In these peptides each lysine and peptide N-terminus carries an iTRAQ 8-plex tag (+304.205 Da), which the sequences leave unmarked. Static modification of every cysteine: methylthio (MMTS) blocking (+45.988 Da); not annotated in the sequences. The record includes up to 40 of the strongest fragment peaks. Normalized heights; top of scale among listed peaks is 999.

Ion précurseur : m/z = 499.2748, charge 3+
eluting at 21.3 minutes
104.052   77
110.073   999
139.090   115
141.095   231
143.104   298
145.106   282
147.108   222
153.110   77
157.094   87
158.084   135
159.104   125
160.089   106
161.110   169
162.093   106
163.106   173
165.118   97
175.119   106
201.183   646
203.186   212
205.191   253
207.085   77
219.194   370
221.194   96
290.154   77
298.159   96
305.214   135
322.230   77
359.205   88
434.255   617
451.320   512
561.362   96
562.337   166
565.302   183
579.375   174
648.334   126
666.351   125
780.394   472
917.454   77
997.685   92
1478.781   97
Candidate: EMTNHQK (confidence 0.99)
Modified residues: only the fixed ones
Calculated monoisotopic mass: 1494.8074 Da
Error: -3.2 ppm
Explained intensity: 42%
Bonds covered: 6 of 6
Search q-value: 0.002
Protein: Kinesin-1 heavy chain (KIF5B, P33176)
Protein positions: 542-548
Residues whose order the peaks leave open: none
Peak annotations:
451.320 → y1 +K
579.375 → y2 +Q
434.255 → b1 +E
565.302 → b2 +M
666.351 → b3 +T
780.394 → b4 +N
917.454 → b5 +H
648.334 → b3-H2O
104.052 → imm(M)
110.073 → imm(H)
305.214 → cleaved tag

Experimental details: In terms of species, the sample is from Homo sapiens. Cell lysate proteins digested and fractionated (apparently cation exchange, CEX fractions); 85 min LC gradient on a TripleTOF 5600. Conditions of this sample: strain: Calu-3; material: cells. The digesting enzyme was trypsin. What were the spectra measured on? TripleTOF 5600.